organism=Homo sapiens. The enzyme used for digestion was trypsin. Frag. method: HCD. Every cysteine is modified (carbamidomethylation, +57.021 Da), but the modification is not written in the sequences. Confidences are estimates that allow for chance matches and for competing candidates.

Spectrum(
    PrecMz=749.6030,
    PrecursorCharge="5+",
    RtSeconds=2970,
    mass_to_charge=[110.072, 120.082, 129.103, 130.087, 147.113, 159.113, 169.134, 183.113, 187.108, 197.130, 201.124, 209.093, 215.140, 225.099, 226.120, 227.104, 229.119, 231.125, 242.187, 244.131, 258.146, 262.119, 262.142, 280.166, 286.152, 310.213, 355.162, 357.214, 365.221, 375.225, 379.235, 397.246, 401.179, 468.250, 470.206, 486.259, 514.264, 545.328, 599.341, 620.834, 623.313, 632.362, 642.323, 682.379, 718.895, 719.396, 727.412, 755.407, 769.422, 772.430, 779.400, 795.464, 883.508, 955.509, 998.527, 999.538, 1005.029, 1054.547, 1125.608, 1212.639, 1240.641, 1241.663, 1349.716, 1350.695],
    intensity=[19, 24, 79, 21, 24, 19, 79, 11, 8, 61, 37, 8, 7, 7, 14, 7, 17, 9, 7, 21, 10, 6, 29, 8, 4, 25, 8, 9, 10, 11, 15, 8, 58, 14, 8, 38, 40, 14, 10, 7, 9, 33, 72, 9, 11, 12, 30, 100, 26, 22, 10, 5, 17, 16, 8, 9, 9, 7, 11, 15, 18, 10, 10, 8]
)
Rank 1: REDIQLKDLEPVLSVGVFNNKHSGLWHSGLIDK
Estimated probability: 99%
Calculated monoisotopic mass: 3742.9795 Da | Precursor error: -0.2 ppm | Bonds covered: 21 of 32 | Protein match: Torsin-1B (TOR1B, O14657) | Location: 235-267 | Species: Homo sapiens
Peak identities: 755.407 is b6, 169.134 is int. PV-CO, 129.103 is y1-H2O, 642.323 is b5, 197.130 is int. PV, 401.179 is b3, 514.264 is b4, 486.259 is int. KDLE, 201.124 is int. LS, 632.362 is y6, 727.412 is a6, 262.142 is y2, 769.422 is y7, 310.213 is int. PVL, 120.082 is imm F, 147.113 is y1, 130.087 is y1-NH3, 244.131 is y2-H2O, 159.113 is int. SV-CO, 110.072 is imm H, 1240.641 is b10, 229.119 is int. DI, 883.508 is b7, 955.509 is y8, 1212.639 is y11, 545.328 is y5, 719.396 is b12++ M+1, 183.113 is int. LS-H2O, 375.225 is y3, 1125.608 is y10, 718.895 is b12++, 1349.716 is y12, 258.146 is int. SGL, 1005.029 is y18++, 999.538 is b8 M+1, 357.214 is y3-H2O, 209.093 is int. EP-H2O, 998.527 is b8, 187.108 is int. SV, 397.246 is int. PVLS, 1054.547 is y19++, 620.834 is b10++, 225.099 is int. HS, 227.104 is int. EP, 242.187 is int. LK, 262.119 is int. FN, 286.152 is b2